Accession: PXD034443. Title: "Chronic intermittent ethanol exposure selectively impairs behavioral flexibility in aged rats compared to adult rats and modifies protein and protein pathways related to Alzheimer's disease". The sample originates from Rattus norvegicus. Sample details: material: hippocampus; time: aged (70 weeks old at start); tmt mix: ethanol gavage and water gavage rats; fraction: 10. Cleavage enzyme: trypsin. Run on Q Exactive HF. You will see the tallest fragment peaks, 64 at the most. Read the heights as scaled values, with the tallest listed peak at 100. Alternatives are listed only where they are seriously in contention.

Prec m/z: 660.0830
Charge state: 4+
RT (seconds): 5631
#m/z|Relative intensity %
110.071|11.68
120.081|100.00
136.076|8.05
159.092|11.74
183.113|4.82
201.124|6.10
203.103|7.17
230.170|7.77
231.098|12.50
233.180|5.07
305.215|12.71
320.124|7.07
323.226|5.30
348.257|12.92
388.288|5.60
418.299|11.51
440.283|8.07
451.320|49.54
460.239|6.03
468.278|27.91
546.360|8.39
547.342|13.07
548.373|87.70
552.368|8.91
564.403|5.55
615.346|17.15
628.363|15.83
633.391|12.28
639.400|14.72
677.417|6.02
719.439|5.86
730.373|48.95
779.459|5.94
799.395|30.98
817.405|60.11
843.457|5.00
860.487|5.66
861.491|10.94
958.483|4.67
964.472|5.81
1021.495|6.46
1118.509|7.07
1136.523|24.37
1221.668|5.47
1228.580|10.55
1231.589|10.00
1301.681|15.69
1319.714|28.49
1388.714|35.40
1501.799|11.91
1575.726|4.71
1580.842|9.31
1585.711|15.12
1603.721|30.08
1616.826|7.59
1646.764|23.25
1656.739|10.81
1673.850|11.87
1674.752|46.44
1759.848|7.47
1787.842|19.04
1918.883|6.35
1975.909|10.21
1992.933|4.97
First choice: no confident match